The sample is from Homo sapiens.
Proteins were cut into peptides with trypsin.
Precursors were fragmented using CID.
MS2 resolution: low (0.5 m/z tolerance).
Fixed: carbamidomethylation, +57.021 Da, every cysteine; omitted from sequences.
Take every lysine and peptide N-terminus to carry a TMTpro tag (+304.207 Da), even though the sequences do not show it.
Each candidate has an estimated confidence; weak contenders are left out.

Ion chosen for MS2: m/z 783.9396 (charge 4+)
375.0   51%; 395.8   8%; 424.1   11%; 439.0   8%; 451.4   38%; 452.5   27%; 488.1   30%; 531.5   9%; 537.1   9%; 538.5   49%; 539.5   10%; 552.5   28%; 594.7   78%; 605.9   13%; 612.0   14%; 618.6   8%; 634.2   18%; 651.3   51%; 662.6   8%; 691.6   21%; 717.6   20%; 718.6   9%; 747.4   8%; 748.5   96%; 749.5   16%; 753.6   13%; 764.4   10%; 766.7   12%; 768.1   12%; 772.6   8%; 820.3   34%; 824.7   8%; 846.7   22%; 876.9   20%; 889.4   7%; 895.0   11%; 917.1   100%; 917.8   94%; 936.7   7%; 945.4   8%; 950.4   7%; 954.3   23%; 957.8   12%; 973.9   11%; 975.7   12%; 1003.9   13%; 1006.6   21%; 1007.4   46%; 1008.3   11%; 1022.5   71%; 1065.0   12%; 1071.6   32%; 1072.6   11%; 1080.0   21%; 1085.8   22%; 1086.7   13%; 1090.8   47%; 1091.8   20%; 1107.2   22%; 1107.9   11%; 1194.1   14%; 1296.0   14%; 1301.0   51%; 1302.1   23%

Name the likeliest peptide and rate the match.
1. IISVEEDPLPQLLDGGFEQPLSK - 0.99

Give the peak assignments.
375.0 → y4++
439.0 → y5++
451.4 → y1
531.5 → b2
538.5 → y2
539.5 → y2 isotope
618.6 → b3
634.2 → y9++
651.3 → y3
691.6 → y10++
717.6 → b4
718.6 → b4 isotope
748.5 → y4
749.5 → y4 isotope
820.3 → b12++
846.7 → b5
876.9 → b13++ or y5
917.1 → y14++
973.9 → y15++
975.7 → b6
1022.5 → y16++
1065.0 → b17++
1080.0 → y17++
1090.8 → b7
1091.8 → b7 isotope
1301.0 → b9

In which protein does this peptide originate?
EF-hand calcium-binding domain-containing protein 4B (CRACR2A, Q9BSW2), residues 471 to 493.